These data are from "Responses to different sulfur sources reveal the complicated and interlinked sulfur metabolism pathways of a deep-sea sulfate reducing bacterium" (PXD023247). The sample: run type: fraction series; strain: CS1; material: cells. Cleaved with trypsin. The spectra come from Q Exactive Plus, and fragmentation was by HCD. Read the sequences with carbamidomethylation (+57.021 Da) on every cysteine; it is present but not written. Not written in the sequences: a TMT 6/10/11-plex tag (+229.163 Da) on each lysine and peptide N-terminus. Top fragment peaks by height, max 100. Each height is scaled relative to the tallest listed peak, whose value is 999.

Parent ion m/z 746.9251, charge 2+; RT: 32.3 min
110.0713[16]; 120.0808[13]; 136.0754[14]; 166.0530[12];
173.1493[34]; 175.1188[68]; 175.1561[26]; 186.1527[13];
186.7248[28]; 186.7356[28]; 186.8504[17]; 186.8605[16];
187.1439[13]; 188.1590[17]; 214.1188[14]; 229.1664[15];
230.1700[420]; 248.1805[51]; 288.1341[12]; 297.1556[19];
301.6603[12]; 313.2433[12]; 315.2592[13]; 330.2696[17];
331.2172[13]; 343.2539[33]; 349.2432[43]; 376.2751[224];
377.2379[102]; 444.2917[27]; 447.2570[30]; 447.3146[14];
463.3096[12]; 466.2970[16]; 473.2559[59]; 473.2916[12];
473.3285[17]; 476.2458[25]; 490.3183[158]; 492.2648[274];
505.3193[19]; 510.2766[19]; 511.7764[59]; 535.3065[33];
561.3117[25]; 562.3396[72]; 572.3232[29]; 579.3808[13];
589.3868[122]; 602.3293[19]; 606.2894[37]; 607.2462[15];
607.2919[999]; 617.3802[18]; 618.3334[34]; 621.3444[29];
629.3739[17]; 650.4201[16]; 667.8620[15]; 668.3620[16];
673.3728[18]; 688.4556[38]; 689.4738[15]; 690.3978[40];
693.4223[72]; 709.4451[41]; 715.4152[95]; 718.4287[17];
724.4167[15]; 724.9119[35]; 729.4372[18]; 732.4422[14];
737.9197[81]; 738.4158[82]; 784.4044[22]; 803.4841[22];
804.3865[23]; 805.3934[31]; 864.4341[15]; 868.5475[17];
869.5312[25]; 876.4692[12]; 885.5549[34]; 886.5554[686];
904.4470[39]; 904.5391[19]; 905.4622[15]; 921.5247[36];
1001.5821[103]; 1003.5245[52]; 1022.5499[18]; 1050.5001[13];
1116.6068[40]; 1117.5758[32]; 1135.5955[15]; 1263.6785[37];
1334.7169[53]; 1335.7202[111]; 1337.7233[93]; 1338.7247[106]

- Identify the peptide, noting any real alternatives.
  FDDPTVVNK
P(correct): 99%

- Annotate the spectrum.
  120.0808	F immonium
214.1188	int. VN
230.1700	whole tag
349.2432	a1+
376.2751	y1+
377.2379	b1+
473.2916	y2-NH3+
490.3183	y2+
492.2648	b2+
589.3868	y3+
607.2919	b3+
688.4556	y4+
737.9197	precursor-H2O++
738.4158	precursor-NH3++
805.3934	b5+
868.5475	y6-H2O+
869.5312	y6-NH3+
886.5554	y6+
1001.5821	y7+
1003.5245	b7+
1116.6068	y8+
1117.5758	b8+

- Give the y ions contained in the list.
  y1, y2, y3, y4, y6, y7 and y8.

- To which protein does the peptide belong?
  3-phosphoshikimate 1-carboxyvinyltransferase (aroA, A0ABX6NGV2), residues 429 to 437.